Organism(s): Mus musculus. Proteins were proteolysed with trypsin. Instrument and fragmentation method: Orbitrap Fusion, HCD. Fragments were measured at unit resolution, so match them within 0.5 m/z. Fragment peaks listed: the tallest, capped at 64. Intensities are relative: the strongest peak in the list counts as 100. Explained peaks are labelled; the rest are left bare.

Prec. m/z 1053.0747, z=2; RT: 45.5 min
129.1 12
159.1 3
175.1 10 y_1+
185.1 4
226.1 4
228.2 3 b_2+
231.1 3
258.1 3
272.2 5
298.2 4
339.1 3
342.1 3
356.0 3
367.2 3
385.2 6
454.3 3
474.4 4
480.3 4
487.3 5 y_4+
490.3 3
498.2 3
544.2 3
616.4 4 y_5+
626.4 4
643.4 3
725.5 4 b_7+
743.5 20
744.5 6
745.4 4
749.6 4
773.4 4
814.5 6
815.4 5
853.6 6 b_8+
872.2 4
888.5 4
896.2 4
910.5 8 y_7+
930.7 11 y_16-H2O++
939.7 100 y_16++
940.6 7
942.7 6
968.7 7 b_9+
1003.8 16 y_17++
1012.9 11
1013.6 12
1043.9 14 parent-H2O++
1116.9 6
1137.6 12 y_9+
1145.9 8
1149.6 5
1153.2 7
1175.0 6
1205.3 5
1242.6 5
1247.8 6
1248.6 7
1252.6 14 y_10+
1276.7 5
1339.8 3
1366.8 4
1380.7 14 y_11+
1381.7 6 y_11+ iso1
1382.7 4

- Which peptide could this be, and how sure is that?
  * VKPSISIKDQVMYEALQR	high, 99%

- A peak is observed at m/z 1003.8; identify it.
  m/z 1003.8 is identified as y_17++, representing the last 17 residues (KPSISIKDQVMYEALQR), charge 2+.

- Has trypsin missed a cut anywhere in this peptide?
  Yes: after K8 (1 in all).

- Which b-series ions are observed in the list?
  b2, b7, b8 and b9.

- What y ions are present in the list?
  y1, y4, y5, y7, y9, y10, y11, y16 and y17.